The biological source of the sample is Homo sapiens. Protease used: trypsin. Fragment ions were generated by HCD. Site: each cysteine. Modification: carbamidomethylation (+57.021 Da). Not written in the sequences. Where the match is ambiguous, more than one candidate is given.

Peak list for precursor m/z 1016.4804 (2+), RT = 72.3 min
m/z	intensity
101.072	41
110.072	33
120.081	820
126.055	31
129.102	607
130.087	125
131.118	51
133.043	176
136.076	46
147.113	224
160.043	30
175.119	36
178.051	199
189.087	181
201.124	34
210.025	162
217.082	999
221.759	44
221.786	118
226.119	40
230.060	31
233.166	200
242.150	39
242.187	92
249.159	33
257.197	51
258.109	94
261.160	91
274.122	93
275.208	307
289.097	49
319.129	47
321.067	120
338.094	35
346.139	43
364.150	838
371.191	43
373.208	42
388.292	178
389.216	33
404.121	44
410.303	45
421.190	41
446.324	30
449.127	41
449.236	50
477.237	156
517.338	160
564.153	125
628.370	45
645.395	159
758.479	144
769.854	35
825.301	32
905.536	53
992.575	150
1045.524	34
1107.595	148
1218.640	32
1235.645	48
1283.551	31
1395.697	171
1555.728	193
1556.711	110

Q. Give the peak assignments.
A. 147.113 = y(1); 275.208 = y(2); 388.292 = y(3); 517.338 = y(4); 645.395 = y(5); 758.479 = y(6); 905.536 = y(7); 992.575 = y(8); 1107.595 = y(9); 1395.697 = y(11); 1555.728 = y(12); 217.082 = b(2); 364.150 = b(3); 477.237 = b(4); 129.102 = y(1)-H2O; 130.087 = y(1)-NH3; 257.197 = y(2)-H2O; 628.370 = y(5)-NH3; 1218.640 = y(10)-NH3; 769.854 = y(12)-NH3 2+; 346.139 = b(3)-H2O; 189.087 = a(2); 449.236 = a(4); 233.166 = int(FL-CO); 242.150 = int(LQ); 242.187 = int(IK); 258.109 = int(QE); 261.160 = int(FL); 274.122 = int(LC); 289.097 = int(CQ); 321.067 = int(CC); 371.191 = int(LQE); 389.216 = int(FLQ); 404.121 = int(CQD); 421.190 = int(FLC); 449.127 = int(CCQ); 564.153 = int(CCQD); 101.072 = immonium Q; 120.081 = immonium F; 133.043 = immonium C(cam)

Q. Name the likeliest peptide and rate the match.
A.
1. SEFLCCQDSFLQEIKK (near certain)

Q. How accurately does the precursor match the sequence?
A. Compared with the calculated m/z (1016.4794), the error amounts to +1.0 ppm.

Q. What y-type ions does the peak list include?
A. y1, y2, y3, y4, y5, y6, y7, y8, y9, y11 and y12.